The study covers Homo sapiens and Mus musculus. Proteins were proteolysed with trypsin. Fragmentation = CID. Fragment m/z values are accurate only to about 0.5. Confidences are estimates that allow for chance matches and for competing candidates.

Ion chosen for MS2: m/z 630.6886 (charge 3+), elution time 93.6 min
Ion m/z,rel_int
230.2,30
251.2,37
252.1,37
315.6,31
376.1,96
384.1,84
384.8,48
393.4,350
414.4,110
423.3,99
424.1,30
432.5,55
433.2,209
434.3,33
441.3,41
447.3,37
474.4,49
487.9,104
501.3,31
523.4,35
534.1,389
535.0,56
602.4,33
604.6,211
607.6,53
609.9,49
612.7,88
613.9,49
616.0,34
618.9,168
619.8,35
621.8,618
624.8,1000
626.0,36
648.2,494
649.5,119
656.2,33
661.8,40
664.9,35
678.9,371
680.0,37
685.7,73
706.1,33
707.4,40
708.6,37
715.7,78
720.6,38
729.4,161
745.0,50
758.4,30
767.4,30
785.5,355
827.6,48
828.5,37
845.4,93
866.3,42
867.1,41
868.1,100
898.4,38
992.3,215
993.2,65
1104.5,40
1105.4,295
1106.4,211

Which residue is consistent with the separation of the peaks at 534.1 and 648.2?
Measured gap 114.1 versus residue mass 114.0: a match to asparagine (N).

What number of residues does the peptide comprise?
13 residues.

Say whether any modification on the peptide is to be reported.
Yes, this peptide has a TMT 6/10/11-plex tag on the N-terminus and a TMT 6/10/11-plex tag on K13.

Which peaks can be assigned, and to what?
376.1 -> y1; 393.4 -> y5^2; 423.3 -> b6^2; 433.2 -> y2; 434.3 -> y2 iso1; 487.9 -> b7-H2O^2; 501.3 -> b3; 523.4 -> y7^2; 534.1 -> y3; 535.0 -> y3 iso1; 612.7 -> b9-H2O^2; 621.8 -> b9^2; 624.8 -> parent-H2O^3; 648.2 -> y4; 678.9 -> b10^2; 729.4 -> b11^2; 767.4 -> y5-H2O; 845.4 -> b6; 898.4 -> y6; 992.3 -> b7; 993.2 -> b7 iso1; 1105.4 -> b8; 1106.4 -> b8 iso1

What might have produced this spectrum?
- [TMT6plex]-ASLENTFIHNTGK[TMT6plex] (prob. 0.99)

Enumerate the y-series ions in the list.
y1, y2, y3, y4, y5, y6 and y7.

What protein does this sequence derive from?
Receptor-type tyrosine-protein phosphatase zeta (Ptprz1, B9EKR1, Mus musculus), residues 88 to 100.

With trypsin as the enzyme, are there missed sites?
None were missed.

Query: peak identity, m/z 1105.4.
At m/z 1105.4: b8, corresponding to the first 8 residues (ASLENTFI), charge 1+.